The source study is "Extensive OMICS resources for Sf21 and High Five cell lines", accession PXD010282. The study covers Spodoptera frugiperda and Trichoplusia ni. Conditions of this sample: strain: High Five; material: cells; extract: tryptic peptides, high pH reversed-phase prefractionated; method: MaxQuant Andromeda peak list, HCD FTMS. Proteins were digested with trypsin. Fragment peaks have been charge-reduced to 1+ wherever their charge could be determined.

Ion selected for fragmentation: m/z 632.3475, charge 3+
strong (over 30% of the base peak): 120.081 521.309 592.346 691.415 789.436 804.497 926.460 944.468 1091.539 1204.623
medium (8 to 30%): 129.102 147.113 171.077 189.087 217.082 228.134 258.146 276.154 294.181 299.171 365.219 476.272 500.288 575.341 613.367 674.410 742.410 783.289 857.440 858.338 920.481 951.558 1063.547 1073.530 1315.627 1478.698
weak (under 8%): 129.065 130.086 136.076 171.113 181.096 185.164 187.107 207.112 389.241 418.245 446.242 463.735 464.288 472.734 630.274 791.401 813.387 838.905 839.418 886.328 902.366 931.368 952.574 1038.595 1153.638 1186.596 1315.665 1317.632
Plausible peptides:
  KVSGGALEDSFLVAGVAFK	high
PTMs: none
Theoretical neutral mass: 1894.0200 Da
Precursor error: +0.3 ppm
Intensity explained: 70%
Bonds covered: 13 of 18
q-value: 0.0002
Species: Trichoplusia ni
Peak annotations:
120.08	immonium F
129.07	int GA
129.10	y1-H2O
130.09	y1-NH3
147.11	y1
171.11	int VA
187.11	int VS
228.13	int VAG
294.18	y2
299.17	int GGAL
365.22	y3
463.74	b10-H2O 2+
464.29	y4
472.73	b10 2+
500.29	b6
521.31	y5
592.35	y6
613.37	b7
691.42	y7
742.41	b8
804.50	y8
857.44	b9
926.46	b10-H2O
944.47	b10
1038.60	y10
1063.55	a11
1073.53	b11-H2O
1091.54	b11
1204.62	b12